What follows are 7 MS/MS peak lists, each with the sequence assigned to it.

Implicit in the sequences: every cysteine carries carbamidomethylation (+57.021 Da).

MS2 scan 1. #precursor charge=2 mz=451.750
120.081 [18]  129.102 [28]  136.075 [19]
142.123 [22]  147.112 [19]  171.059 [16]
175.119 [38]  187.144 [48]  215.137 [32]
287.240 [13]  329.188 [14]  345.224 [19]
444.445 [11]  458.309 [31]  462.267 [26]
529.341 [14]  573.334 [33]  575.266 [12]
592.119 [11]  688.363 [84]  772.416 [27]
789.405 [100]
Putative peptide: ITDDIVAR (0.99)
Modified residues: none
Explained intensity: 61%
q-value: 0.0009
Annotated peaks: 175.119: y1; 345.224: y3; 458.309: y4; 573.334: y5; 688.363: y6; 789.405: y7; 215.137: b2; 187.144: a2

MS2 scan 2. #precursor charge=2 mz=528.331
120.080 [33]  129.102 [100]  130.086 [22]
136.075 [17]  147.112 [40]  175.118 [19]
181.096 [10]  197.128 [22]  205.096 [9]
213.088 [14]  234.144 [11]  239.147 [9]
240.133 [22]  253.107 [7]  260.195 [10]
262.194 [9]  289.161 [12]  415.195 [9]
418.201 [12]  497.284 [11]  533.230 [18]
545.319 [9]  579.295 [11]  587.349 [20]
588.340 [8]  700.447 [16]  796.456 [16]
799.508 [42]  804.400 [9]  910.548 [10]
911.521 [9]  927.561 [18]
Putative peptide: KQVIAANAIK (0.99)
Modified residues: none
Explained intensity: 56%
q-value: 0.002
Annotated peaks: 147.112: y1; 260.195: y2; 587.349: y6; 700.447: y7; 799.508: y8; 927.561: y9; 796.456: b8; 129.102: y1-H2O; 130.086: y1-NH3; 910.548: y9-NH3; 239.147: b2-H2O; 240.133: b2-NH3

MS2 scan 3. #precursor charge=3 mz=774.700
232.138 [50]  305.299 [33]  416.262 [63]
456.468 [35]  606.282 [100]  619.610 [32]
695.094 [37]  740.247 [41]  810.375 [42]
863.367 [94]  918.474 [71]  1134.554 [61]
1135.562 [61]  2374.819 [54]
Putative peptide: KYAQDPCPEVSETCQIALGR (0.90)
Modified residues: only the fixed ones
Explained intensity: 70%
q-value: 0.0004
Annotated peaks: 232.138: y2; 416.262: y4; 918.474: y8; 1134.554: y10; 810.375: y14++; 606.282: b5; 863.367: b7; 1135.562: y10 isotope

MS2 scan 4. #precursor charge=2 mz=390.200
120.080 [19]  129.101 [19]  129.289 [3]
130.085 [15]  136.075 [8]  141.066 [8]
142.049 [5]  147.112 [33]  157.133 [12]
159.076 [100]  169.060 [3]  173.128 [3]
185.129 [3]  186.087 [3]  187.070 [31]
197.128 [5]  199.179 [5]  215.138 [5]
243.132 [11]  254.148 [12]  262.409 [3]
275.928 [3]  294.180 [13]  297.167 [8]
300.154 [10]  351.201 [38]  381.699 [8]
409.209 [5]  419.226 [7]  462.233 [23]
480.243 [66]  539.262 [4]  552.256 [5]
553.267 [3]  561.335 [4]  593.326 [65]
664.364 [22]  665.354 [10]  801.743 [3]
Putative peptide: DALEGFK (0.99)
Modified residues: none
Explained intensity: 82%
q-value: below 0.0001
Annotated peaks: 147.112: y1; 294.180: y2; 351.201: y3; 480.243: y4; 593.326: y5; 297.167: y5++; 664.364: y6; 187.070: b2; 300.154: b3; 129.101: y1-H2O; 130.085: y1-NH3; 462.233: y4-H2O; 169.060: b2-H2O; 159.076: a2; 157.133: int AL-CO; 185.129: int AL; 215.138: int LE-CO; 243.132: int LE; 120.080: F immonium

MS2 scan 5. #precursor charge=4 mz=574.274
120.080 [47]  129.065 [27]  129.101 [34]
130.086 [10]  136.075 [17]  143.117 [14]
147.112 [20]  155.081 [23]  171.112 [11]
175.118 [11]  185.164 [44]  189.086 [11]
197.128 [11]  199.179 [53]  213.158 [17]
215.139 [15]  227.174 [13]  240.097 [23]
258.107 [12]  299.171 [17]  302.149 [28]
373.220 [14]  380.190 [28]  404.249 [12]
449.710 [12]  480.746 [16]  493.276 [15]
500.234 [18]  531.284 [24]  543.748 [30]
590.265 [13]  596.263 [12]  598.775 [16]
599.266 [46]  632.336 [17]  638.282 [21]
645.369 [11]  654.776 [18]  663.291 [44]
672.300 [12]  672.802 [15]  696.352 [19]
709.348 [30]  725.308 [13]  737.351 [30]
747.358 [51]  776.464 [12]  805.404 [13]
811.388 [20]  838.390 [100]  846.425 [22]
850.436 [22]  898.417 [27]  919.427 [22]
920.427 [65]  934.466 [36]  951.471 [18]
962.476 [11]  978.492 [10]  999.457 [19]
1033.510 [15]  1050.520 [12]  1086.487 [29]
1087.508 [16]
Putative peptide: IEHITDEIEQSTSDYEKEK (0.99)
Modified residues: none
Explained intensity: 41%
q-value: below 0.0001
Annotated peaks: 147.112: y1; 404.249: y3; 696.352: y5; 811.388: y6; 898.417: y7; 449.710: y7++; 999.457: y8; 500.234: y8++; 1086.487: y9; 543.748: y9++; 672.300: y11++; 380.190: b3; 493.276: b4; 709.348: b6; 838.390: b7; 951.471: b8; 129.101: y1-H2O; 130.086: y1-NH3; 598.775: y10-H2O++; 599.266: y10-NH3++; 663.291: y11-H2O++; 215.139: a2; 136.075: Y immonium; 672.802: y11++ isotope

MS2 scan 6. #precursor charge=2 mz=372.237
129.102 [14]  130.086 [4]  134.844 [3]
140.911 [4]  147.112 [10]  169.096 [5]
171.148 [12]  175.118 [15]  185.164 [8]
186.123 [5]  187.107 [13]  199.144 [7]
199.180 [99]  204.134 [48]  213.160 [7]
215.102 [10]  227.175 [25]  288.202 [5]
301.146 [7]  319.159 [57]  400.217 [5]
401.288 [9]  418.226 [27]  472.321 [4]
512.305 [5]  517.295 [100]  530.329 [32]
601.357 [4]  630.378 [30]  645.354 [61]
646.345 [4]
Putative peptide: IIVVDGK (0.99)
Modified residues: none
Explained intensity: 76%
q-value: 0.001
Annotated peaks: 147.112: y1; 204.134: y2; 319.159: y3; 418.226: y4; 517.295: y5; 630.378: y6; 227.175: b2; 129.102: y1-H2O; 130.086: y1-NH3; 186.123: y2-H2O; 187.107: y2-NH3; 301.146: y3-H2O; 400.217: y4-H2O; 199.180: a2; 171.148: int VV-CO; 185.164: int IV-CO; 199.144: int VV; 213.160: int IV; 215.102: int VD

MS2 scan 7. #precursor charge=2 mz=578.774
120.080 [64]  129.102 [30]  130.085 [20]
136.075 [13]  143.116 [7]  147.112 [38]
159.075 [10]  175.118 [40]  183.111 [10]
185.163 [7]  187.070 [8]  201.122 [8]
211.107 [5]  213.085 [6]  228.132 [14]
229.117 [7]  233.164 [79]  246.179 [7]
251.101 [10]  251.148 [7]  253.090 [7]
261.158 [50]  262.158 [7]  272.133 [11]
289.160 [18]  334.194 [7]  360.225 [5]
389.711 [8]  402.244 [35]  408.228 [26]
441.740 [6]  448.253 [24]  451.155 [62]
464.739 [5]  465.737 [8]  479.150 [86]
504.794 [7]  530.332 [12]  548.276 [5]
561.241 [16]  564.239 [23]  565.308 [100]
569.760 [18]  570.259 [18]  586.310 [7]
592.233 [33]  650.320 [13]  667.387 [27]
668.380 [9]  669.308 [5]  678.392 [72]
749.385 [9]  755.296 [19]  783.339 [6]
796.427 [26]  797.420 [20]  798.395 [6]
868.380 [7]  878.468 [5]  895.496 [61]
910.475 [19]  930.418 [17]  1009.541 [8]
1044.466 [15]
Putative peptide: (pyro)-QDDHLYINR (0.99)
Modified residues: cyclisation to pyroglutamate on the N-terminus
Explained intensity: 45%
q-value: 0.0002
Annotated peaks: 175.118: y1; 289.160: y2; 402.244: y3; 565.308: y4; 678.392: y5; 408.228: y6++; 465.737: y7++; 479.150: b4; 592.233: b5; 755.296: b6; 868.380: b7; 272.133: y2-NH3; 548.276: y4-NH3; 451.155: a4; 564.239: a5; 569.760: prec-H2O++; 570.259: prec-NH3++; 136.075: Y immonium

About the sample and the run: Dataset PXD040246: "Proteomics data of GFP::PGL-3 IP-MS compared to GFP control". The sample is from Caenorhabditis elegans. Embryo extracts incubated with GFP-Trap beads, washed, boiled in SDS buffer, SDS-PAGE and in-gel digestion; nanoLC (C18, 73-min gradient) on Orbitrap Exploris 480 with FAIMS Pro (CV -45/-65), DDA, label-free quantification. Conditions of this sample: material: embryos; treatment: heat stress (26 °C); extract: GFP-Trap immunoprecipitation. Protease for the digest: trypsin. Instrument: Orbitrap Exploris 480 (fragmentation by HCD).